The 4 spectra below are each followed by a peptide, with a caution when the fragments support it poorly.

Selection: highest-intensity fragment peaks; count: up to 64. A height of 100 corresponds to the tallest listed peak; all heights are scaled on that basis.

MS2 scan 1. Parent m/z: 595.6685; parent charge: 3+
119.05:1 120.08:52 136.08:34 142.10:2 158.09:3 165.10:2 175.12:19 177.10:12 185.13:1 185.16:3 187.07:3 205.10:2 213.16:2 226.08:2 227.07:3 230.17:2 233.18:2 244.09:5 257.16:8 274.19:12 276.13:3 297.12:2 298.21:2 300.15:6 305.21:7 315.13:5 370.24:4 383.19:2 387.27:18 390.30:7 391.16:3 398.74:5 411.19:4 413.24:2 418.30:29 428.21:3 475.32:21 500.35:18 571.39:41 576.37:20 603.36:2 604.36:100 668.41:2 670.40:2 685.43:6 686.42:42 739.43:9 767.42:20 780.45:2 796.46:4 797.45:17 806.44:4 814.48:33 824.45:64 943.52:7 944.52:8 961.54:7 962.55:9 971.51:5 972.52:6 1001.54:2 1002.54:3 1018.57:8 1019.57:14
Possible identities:
#1 [+304.2071]-LGEYGFQN[+0.9840]ALIVR (confidence 0.90)
#2 [+304.2071]-LGEYGFQ[+0.9840]NALIVR (confidence 0.05)
The doubt is over which residue is modified.
Modifications: a TMTpro tag on the N-terminus and deamidation on N8 | Calculated mass: 1783.9793 Da | Order not fixed by the main ion series: none
Ion assignments under the best match:
- imm F, 120.08
- imm Y, 136.08
- y1-NH3, 158.09
- y1, 175.12
- int(GF-CO), 177.10
- int(AL), 185.13
- int(IV-CO), 185.16
- int(GE), 187.07
- int(GF), 205.10
- int(IV), 213.16
- int(QN[+0.9840]), 244.09
- y2-NH3, 257.16
- y2, 274.19
- int(FQ), 276.13
- int(ALI), 298.21
- int(N[+0.9840]AL), 300.15
- intact tag, 305.21
- int(QN[+0.9840]A), 315.13
- y3-NH3, 370.24
- y3, 387.27
- a1, 390.30
- int(FQN[+0.9840]), 391.16
- int(N[+0.9840]ALI), 413.24
- b1, 418.30
- int(QN[+0.9840]AL), 428.21
- b2, 475.32
- y4, 500.35
- y5, 571.39
- a3, 576.37
- b3, 604.36
- y6, 686.42
- a4, 739.43
- b4, 767.42
- a5, 796.46
- y7-NH3, 797.45
- b5-H2O, 806.44
- y7, 814.48
- b5, 824.45
- a6, 943.52
- y8-NH3, 944.52
- y8, 961.54
- b6, 971.51
- b6 M+1, 972.52
- y9-NH3, 1001.54
- y9, 1018.57

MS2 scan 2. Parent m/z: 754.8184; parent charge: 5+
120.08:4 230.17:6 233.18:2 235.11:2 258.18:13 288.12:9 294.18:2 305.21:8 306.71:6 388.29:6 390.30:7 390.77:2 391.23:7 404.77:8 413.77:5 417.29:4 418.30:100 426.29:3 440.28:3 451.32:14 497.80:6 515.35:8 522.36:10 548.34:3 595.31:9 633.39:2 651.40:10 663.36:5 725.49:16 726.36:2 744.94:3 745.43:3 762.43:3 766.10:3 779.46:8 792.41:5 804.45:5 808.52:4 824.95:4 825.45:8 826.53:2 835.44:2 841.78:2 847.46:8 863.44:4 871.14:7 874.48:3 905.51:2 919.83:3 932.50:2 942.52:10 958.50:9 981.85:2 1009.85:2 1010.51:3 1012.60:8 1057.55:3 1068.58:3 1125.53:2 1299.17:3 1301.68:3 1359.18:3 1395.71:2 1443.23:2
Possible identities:
#1 [+304.2071]-IPPAPRGVPQIEVTFDIDANGILNVTATDK[+304.2071] (confidence 0.60)
Ion assignments:
- imm F, 120.08
- int(ATD), 288.12
- intact tag, 305.21
- a1, 390.30
- b1, 418.30
- int(ILNV), 440.28
- y1, 451.32
- b2, 515.35
- y2-H2O, 548.34
- y15²⁺, 932.50

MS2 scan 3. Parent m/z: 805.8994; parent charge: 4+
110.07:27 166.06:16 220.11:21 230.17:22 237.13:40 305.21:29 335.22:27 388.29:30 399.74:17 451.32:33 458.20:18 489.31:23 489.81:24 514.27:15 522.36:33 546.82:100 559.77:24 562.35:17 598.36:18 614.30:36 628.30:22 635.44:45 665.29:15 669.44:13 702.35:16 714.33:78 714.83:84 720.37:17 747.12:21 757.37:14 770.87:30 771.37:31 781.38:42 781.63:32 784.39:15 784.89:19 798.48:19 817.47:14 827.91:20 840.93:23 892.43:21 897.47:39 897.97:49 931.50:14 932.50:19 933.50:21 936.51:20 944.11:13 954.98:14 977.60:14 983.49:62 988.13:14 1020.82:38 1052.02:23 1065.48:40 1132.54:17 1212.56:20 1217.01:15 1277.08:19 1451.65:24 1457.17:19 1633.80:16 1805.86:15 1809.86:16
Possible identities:
#1 VHK[+304.2071]EC[+57.0215]C[+57.0215]HGDLLEC[+57.0215]ADDRADLAK[+304.2071] (confidence 0.99)
Modifications: a TMTpro tag on K3, carbamidomethylation on C5, carbamidomethylation on C6, carbamidomethylation on C13 and a TMTpro tag on K22 | Calculated mass: 3219.5720 Da | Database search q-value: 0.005 | Order not fixed by the main ion series: V1-H2, E12-D15, R17-D19
Ion assignments:
- imm H, 110.07
- b2, 237.13
- intact tag, 305.21
- b3²⁺, 335.22
- b4²⁺, 399.74
- y1, 451.32
- int(ADDR), 458.20
- y6²⁺, 489.31
- y6²⁺ M+1, 489.81
- y2, 522.36
- y7²⁺, 546.82
- b6²⁺, 559.77
- int(K[+304.2071]E), 562.35
- b7²⁺, 628.30
- y3, 635.44
- b3, 669.44
- b9²⁺, 714.33
- b9²⁺ M+1, 714.83
- b10²⁺, 770.87
- b10²⁺ M+1, 771.37
- y11²⁺, 784.39
- y11²⁺ M+1, 784.89
- b4, 798.48
- y12²⁺, 840.93
- y13²⁺, 897.47
- y13²⁺ M+1, 897.97
- y14²⁺, 954.98
- y6, 977.60
- y15²⁺, 983.49
- y16²⁺, 1052.02

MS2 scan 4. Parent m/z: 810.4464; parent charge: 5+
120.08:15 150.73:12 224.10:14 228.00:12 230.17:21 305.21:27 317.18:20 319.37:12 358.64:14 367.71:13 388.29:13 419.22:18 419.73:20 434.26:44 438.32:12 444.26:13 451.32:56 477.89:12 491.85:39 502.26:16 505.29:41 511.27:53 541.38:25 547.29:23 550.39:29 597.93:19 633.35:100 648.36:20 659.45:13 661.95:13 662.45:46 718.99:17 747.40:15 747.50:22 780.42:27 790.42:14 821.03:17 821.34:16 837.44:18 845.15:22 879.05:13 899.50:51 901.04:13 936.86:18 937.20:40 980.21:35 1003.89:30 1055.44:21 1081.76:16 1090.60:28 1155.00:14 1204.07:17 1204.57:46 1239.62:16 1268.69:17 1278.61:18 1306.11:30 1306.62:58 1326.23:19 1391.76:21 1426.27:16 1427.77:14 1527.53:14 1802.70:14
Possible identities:
#1 [+304.2071]-EAQFGTTAEIYAYREEQDFGIEIVK[+304.2071]VK[+304.2071] with an M+1 precursor (confidence 0.98)
Modifications: a TMTpro tag on the N-terminus, a TMTpro tag on K25 and a TMTpro tag on K27 | Calculated mass: 4046.1822 Da | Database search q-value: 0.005 | Order not fixed by the main ion series: T6-E9, I10-D18
Ion assignments:
- imm F, 120.08
- intact tag, 305.21
- b1, 434.26
- y1, 451.32
- y3²⁺, 491.85
- b2, 505.29
- y4²⁺, 541.38
- y2, 550.39
- y5²⁺, 597.93
- b3, 633.35
- y6²⁺, 662.45
- y7²⁺, 718.99
- y8²⁺, 747.50
- b4, 780.42
- y9²⁺, 821.03
- b5, 837.44
- y18³⁺, 936.86
- y18³⁺ M+1, 937.20
- y4, 1081.76
- b18²⁺, 1204.07
- b18²⁺ M+1, 1204.57
- b9, 1239.62
- b20²⁺, 1306.11
- b20²⁺ M+1, 1306.62

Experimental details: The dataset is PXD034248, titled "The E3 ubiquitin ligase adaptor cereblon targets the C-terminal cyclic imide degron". Derived from Homo sapiens. Peptides were generated by digestion with trypsin. The data were collected using HCD fragmentation.